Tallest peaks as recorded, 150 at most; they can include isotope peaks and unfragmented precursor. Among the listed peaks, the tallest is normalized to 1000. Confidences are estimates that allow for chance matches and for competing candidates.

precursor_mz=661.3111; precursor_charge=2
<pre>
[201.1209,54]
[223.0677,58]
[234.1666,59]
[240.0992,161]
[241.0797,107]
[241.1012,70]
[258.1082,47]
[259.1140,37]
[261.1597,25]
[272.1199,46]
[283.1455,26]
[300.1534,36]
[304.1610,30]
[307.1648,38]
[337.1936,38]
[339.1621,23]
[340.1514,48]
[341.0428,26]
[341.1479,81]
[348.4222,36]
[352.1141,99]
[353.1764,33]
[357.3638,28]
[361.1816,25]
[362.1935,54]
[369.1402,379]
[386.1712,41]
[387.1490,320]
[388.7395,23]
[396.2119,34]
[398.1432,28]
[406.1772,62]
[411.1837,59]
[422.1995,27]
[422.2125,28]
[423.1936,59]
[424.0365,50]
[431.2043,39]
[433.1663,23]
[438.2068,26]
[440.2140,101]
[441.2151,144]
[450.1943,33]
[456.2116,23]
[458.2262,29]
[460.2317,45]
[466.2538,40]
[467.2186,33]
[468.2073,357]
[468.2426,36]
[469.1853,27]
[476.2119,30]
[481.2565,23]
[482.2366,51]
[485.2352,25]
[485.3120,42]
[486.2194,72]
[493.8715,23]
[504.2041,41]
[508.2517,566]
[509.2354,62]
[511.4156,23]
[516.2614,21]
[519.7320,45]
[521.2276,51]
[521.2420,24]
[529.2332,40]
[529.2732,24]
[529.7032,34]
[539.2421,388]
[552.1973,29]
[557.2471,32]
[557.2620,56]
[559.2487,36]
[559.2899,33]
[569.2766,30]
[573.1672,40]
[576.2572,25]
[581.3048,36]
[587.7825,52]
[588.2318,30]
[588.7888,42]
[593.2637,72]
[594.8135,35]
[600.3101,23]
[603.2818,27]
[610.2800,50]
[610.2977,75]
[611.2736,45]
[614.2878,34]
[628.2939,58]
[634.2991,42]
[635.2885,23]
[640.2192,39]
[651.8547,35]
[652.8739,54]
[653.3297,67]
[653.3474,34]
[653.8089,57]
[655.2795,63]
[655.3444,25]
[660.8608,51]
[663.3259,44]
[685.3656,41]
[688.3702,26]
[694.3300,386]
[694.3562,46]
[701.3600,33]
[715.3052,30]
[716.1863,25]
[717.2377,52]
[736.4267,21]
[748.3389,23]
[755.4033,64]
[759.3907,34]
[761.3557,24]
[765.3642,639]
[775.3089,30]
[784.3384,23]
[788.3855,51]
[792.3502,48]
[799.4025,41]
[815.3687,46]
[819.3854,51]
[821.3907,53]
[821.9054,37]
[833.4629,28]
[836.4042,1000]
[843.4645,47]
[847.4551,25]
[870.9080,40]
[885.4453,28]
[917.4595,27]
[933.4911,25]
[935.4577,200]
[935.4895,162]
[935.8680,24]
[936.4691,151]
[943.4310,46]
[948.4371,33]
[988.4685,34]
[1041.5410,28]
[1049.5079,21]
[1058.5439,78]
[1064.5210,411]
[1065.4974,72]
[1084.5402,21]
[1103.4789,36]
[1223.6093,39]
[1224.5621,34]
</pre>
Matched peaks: 304.1610 -> y2, 361.1816 -> y3, 508.2517 -> y4, 694.3300 -> y5, 765.3642 -> y6, 836.4042 -> y7, 468.2426 -> y8^2+, 1064.5210 -> y9, 258.1082 -> b2, 387.1490 -> b3, 486.2194 -> b4, 557.2620 -> b5, 628.2939 -> b6, 748.3389 -> y6-NH3, 819.3854 -> y7-NH3, 917.4595 -> y8-H2O, 587.7825 -> y10-H2O^2+, 240.0992 -> b2-H2O, 241.0797 -> b2-NH3, 369.1402 -> b3-H2O, 468.2073 -> b4-H2O, 539.2421 -> b5-H2O, 610.2800 -> b6-H2O, 611.2736 -> b6-NH3, 943.4310 -> b8-H2O, 458.2262 -> a4, 300.1534 -> EVA internal
Sequences that fit: {"EQEVAAWFGER": "confident"}
Modifications: none | Formula: C59H84N16O19 | Calculated monoisotopic mass: 1320.6099 Da | Mass error: -1.7 ppm | Explained intensity: 50% | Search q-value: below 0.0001 | Taxon: Caulobacter vibrioides | Residues the ladder does not order: E1-Q2, E10-R11

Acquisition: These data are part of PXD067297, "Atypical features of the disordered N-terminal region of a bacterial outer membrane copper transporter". Derived from Caulobacter vibrioides NA1000. Experimental condition: strain: NA1000; medium: PYE. Digested with trypsin. Spectra were acquired on timsTOF Pro.